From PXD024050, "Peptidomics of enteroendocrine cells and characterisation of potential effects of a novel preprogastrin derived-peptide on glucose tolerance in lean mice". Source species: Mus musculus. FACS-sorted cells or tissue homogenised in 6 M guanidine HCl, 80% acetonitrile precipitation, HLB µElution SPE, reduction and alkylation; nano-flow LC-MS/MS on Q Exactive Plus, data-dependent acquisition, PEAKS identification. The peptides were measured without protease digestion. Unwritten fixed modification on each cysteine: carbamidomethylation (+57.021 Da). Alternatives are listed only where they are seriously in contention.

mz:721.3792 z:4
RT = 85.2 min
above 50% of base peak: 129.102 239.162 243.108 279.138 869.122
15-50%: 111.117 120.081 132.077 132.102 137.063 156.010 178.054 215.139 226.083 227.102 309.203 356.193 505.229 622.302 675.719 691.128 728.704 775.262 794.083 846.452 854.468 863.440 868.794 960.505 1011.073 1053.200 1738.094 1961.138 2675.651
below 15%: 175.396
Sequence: NQLLQKEPDLRLENVQKFPSPEM[Oxidation]I, probability 90%
Theoretical neutral mass: 2881.5008 Da | Precursor error: -4.5 ppm | Protein: Secretogranin-2 (Scg2, Q03517) | Protein positions: 33-56 | Organism: Mus musculus | Precursor neutral mass: 2881.488 Da
Matched peaks: 132.102 [y1], 279.138 [y2], 505.229 [y4], 243.108 [b2], 356.193 [b3], 854.468 [b7], 846.452 [b14^2], 868.794 [b22^3], 215.139 [y2-CH4SO], 226.083 [b2-NH3], 120.081 [imm. F], 869.122 [b22^3 M+1]